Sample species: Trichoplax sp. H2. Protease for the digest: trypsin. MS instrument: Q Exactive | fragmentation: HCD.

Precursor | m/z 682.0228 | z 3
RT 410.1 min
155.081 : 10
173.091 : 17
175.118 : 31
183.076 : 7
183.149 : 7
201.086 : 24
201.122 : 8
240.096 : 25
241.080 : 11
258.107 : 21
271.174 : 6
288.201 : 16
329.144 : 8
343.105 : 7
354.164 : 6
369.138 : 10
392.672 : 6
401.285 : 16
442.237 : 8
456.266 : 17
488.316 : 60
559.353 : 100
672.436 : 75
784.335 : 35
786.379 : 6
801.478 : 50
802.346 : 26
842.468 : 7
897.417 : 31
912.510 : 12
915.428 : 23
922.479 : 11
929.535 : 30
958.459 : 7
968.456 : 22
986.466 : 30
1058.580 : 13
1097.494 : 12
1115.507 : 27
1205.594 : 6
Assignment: EAC[Carbamidomethyl]GRLDIAEQELASLIR
Conf.: confident, 99%
Mods: carbamidomethylation on C3 | Formula: C85H146N26O30S | Theoretical neutral mass: 2043.0419 Da | Share of listed intensity explained: 93% | Bond coverage: 13 of 17 | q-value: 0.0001 | Observed mass: 2043.047 Da
Annotation:
mz,ion
175.118,y1+
288.201,y2+
401.285,y3+
488.316,y4+
559.353,y5+
672.436,y6+
801.478,y7+
929.535,y8+
1058.580,y9+
842.468,y15++
922.479,y16++
201.086,b2+
802.346,b7+
915.428,b8+
986.466,b9+
1115.507,b10+
271.174,y2-NH3+
912.510,y8-NH3+
456.266,y8-H2O++
183.076,b2-H2O+
343.105,b3-H2O+
784.335,b7-H2O+
392.672,b7-H2O++
897.417,b8-H2O+
968.456,b9-H2O+
1097.494,b10-H2O+
173.091,a2+
201.122,int(SL)
240.096,int(EQ-H2O)
258.107,int(EQ)
329.144,int(AEQ)
442.237,int(GRLD)